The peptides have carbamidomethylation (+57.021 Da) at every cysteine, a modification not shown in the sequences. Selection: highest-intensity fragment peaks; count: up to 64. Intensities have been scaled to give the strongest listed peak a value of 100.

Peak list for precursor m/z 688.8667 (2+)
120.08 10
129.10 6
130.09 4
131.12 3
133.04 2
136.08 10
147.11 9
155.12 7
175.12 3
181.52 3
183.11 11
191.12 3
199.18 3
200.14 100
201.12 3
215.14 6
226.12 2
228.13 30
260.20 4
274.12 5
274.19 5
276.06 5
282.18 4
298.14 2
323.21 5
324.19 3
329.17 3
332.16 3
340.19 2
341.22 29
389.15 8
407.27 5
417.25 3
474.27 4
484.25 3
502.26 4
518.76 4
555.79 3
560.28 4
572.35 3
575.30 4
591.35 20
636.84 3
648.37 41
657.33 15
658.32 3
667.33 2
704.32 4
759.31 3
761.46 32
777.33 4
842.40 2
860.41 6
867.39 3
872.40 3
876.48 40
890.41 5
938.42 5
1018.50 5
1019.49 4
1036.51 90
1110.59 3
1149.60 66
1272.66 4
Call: NLLCDLGPSFIK (99%)
Modified residues: only the fixed ones; Molecular formula: C62H101N15O18S; Intensity explained: 77%; Bond coverage: 9 of 11; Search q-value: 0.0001; Protein match: Protein ACTIVITY OF BC1 COMPLEX KINASE 1 (KIW84_060889, A0A9D4W2N7); Organism: Pisum sativum; Observed mass: 1375.719 Da; Residues whose order the peaks leave open: N1-L2, P8-S9
What each peak is: y1 (147.11), y2 (260.20), y3 (407.27), y5 (591.35), y6 (648.37), y7 (761.46), y8 (876.48), y9 (1036.51), y9(2+) (518.76), y10 (1149.60), y10(2+) (575.30), b2 (228.13), b3 (341.22), y1-H2O (129.10), y1-NH3 (130.09), y9-H2O (1018.50), y9-NH3 (1019.49), b3-H2O (323.21), b3-NH3 (324.19), a2 (200.14), internal LC (274.12), internal CD (276.06), internal PSF (332.16), internal LCD (389.15), Imm-F (120.08), Imm-C(cam) (133.04)

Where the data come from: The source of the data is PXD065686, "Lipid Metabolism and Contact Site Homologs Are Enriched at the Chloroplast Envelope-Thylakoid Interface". Organism(s): Lathyrus oleraceus. Sample conditions: material: chloroplast membrane fraction; extract: sucrose gradient membrane fraction, in-gel tryptic digest. Protein digestion was performed with trypsin. Instrument = Orbitrap Eclipse.